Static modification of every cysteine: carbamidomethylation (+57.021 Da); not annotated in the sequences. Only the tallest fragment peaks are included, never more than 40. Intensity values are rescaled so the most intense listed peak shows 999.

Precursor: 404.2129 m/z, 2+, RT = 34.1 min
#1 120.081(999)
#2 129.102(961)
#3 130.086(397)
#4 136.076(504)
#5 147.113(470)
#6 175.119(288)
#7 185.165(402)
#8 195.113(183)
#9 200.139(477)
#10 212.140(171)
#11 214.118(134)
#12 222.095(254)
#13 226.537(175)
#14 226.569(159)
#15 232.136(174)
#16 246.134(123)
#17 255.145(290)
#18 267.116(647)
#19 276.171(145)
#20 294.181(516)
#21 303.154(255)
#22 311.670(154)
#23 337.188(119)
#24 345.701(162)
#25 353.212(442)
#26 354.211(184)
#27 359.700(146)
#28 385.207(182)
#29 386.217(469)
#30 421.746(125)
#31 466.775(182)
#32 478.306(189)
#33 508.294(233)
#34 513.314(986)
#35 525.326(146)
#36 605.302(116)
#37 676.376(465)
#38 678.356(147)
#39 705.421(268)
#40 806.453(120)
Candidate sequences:
1) MYGALPR: 95%
Elemental formula: C36H58N10O9S
Intensity explained: 25%
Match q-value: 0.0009
Taxon: Fervidobacterium pennivorans
Measured neutral mass: 806.411 Da
Order not fixed by the main ion series: G3-P6
Fragment annotation: 513.314 -> y(5), 267.116 -> a(2), 136.076 -> imm. Y, 676.376 -> y(6), 255.145 -> y(2)-NH3, 175.119 -> y(1)

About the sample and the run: Species of origin: Fervidobacterium pennivorans DSM 9078. The sample: strain: DSM 9078; genome: CP003260. The protease here was trypsin. Spectra from Orbitrap Exploris 480.